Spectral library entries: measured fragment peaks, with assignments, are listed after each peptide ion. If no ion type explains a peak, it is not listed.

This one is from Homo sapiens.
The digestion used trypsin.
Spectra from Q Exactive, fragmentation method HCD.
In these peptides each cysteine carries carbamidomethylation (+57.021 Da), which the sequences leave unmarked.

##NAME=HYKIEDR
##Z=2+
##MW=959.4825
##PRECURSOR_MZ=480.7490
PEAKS
peak 110.071 I=999 immonium H
peak 112.087 I=25 immonium R-17
peak 136.076 I=76 immonium Y
peak 158.092 I=29 y1-17
peak 175.119 I=352 y1
peak 273.134 I=572 a2
peak 290.146 I=207 y2
peak 292.165 I=44 int(YK)
peak 301.129 I=455 b2
peak 411.213 I=19 b3-18
peak 412.219 I=43 y6^2
peak 419.188 I=67 y3
peak 429.224 I=21 b3
peak 471.741 I=51 prec-18^2
peak 486.256 I=21 int(KIED)
peak 524.299 I=24 b4-18
peak 532.272 I=245 y4
peak 642.354 I=21 y5-18
peak 643.340 I=46 y5-17
peak 660.366 I=812 y5
peak 671.350 I=30 b5
peak 786.374 I=39 b6
peak 805.418 I=18 y6-18
peak 806.402 I=48 y6-17
peak 823.429 I=814 y6
Probability: 0.99

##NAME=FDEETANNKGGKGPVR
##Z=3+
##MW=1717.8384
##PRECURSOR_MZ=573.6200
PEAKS
peak 102.055 I=77 immonium E
peak 120.081 I=999 immonium F
peak 175.119 I=126 y1
peak 235.107 I=281 a2
peak 245.077 I=88 int(DE)
peak 263.102 I=349 b2
peak 392.144 I=83 b3
peak 428.261 I=171 y4
peak 513.793 I=125 y10^2
peak 549.311 I=250 y11^2
peak 591.322 I=76 y12-17^2
peak 599.835 I=492 y12^2
peak 655.351 I=101 y13-18^2
peak 664.355 I=282 y13^2
peak 670.398 I=359 y7
peak 719.872 I=198 y14-18^2
peak 728.877 I=486 y14^2
peak 777.386 I=77 y15-18^2
peak 777.881 I=144 y15-17^2
peak 786.390 I=501 y15^2
peak 798.493 I=116 y8
peak 912.535 I=85 y9
peak 1026.577 I=75 y10
Probability: 0.99